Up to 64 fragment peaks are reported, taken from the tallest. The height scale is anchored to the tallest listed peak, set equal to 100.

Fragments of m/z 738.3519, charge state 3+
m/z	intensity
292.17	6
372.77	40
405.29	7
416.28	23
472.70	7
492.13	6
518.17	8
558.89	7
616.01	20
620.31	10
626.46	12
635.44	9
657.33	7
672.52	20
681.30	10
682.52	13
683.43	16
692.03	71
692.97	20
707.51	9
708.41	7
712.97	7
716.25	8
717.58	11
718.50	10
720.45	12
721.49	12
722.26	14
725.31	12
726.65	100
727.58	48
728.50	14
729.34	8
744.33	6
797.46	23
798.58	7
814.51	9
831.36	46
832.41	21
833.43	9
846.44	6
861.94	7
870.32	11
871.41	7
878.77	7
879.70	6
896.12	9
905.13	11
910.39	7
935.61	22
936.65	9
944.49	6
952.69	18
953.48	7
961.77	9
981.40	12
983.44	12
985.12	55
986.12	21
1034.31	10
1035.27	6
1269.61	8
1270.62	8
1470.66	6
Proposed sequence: YQLSQSYLNGDLSPENQEK
Confidence: firm, 99%
Modifications: none
Chemical formula: C95H145N25O36
Calculated mass: 2212.0284 Da
Precursor error: +2.5 ppm
Observed mass: 2212.034 Da
Residues whose order the peaks leave open: Y1-Q2, G10-D11, P14-E15, N16-E18
Peak identities: 518.17 = y4, 744.33 = y6, 372.77 = y6++, 831.36 = y7, 416.28 = y7++, 944.49 = y8, 472.70 = y8++, 558.89 = y10++, 616.01 = y11++, 672.52 = y12++, 797.46 = y14++, 905.13 = y16++, 961.77 = y17++, 292.17 = b2, 405.29 = b3, 492.13 = b4, 620.31 = b5, 707.51 = b6, 870.32 = b7, 983.44 = b8, 1269.61 = b11, 635.44 = b11++, 692.03 = b12++, 1034.31 = b18++, 952.69 = y17-H2O++, 626.46 = b11-H2O++, 726.65 = b13-H2O++, 832.41 = y7 13C, 871.41 = b7 13C

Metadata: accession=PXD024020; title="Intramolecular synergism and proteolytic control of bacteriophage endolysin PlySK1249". The study's record names Streptococcus agalactiae FSL S3-026 and Streptococcus dysgalactiae subsp. equisimilis SK1249. Digest: trypsin. Expect fragment mass errors of up to 0.5 m/z.